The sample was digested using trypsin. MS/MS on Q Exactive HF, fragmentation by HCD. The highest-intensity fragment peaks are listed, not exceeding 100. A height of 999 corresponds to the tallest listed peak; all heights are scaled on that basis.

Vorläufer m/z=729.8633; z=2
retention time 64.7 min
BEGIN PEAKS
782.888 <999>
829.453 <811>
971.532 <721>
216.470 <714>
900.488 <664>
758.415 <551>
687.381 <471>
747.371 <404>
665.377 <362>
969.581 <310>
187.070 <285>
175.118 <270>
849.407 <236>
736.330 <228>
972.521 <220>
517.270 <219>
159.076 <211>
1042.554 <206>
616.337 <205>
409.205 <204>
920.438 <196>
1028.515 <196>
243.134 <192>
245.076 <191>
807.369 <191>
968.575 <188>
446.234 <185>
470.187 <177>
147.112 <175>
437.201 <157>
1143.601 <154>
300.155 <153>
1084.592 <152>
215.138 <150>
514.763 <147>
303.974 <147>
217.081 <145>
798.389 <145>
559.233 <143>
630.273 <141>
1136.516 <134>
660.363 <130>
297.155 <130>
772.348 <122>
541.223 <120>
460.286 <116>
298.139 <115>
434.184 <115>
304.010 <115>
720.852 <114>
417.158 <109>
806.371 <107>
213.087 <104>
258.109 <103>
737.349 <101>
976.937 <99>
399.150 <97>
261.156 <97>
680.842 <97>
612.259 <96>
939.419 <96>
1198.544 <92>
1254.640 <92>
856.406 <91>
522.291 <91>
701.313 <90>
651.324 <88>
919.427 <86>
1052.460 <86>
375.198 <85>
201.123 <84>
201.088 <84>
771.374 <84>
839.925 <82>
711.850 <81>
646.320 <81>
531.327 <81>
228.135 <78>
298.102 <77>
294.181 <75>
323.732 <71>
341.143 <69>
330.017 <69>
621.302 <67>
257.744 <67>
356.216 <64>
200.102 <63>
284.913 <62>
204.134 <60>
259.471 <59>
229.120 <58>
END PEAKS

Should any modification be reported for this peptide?
No.

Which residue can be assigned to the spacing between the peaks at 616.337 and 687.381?
The gap amounts to 71.044; the matching residue is alanine (A) at residue mass 71.037.

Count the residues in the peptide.
It has 16 residues.

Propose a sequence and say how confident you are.
DAETAAAAAAVAAAER
Posterior probability: 0.99

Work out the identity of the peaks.
y1 (175.12) | y3 (375.20) | y4 (446.23) | y5 (517.27) | y6 (616.34) | y7 (687.38) | y8 (758.42) | y9 (829.45) | y10 (900.49) | y11 (971.53) | y12 (1042.55) | y13 (1143.60) | b2 (187.07) | b4 (417.16) | b6 (559.23) | b7 (630.27) | b8 (701.31) | b9 (772.35) | y14-H2O (1254.64) | b3-H2O (298.10) | b4-H2O (399.15) | b5-H2O (470.19) | b6-H2O (541.22) | b7-H2O (612.26) | a2 (159.08) | parent-H2O++ (720.85)

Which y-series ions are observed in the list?
y1, y3, y4, y5, y6, y7, y8, y9, y10, y11, y12 and y13.

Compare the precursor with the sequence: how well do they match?
Against the calculated m/z of 729.8628, the error is +0.7 ppm.

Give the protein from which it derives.
Stum, mechanosensory transduction mediator homolog (STUM, F6S076), residues 7 to 22.

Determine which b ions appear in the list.
b2, b4, b6, b7, b8 and b9.